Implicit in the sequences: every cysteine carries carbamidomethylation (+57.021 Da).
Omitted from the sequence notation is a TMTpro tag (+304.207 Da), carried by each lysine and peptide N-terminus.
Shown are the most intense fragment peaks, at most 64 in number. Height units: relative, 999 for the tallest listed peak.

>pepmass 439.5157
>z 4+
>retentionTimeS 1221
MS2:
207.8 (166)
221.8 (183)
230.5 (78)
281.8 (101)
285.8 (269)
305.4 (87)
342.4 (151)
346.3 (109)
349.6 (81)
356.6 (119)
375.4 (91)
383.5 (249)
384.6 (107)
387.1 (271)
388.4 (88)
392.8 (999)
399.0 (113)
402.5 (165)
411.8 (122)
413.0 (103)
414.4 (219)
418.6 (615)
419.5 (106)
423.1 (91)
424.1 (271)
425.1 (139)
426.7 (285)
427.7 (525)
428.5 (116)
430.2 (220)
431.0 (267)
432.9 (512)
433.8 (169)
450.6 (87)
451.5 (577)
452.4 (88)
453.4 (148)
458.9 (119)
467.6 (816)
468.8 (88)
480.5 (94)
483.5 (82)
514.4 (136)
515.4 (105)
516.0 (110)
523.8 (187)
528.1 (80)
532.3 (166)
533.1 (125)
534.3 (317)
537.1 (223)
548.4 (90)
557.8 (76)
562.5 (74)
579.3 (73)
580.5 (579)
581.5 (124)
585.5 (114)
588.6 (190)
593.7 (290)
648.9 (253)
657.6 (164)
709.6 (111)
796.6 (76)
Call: HQIIHLEEK [confident, 99%]
Chemical formula: C67[13C]14H133N17[15N]4O21
Monoisotopic mass: 1754.0336 Da
Explained intensity: 43%
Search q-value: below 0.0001
Source protein: Zinc finger protein 468 (ZNF468, Q5VIY5)
Protein's organism: Homo sapiens
Order not fixed by the main ion series: none
Annotation: 392.8 is b7+++ | 467.6 is b5++ | 580.5 is y2 | 451.5 is y1 | 593.7 is y7++ | 285.8 is b2++ | 537.1 is y6++ | 414.4 is a1 | 588.6 is b7++ | 523.8 is b6++ | 221.8 is b1++ | 657.6 is y8++ | 342.4 is b3++ | 581.5 is y2 isotope | 411.8 is y4++ | 399.0 is b4++ | 480.5 is y5++ | 452.4 is y1 isotope | 796.6 is b4 | 562.5 is y2-H2O | 579.3 is b7-H2O++

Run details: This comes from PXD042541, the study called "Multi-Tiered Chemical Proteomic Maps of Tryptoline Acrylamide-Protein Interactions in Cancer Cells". Species sampled: Homo sapiens. Conditions of this sample: strain: Ramos; material: cells. Proteolytic enzyme: trypsin. Fragmentation: CID. Fragment m/z values are accurate only to about 0.5.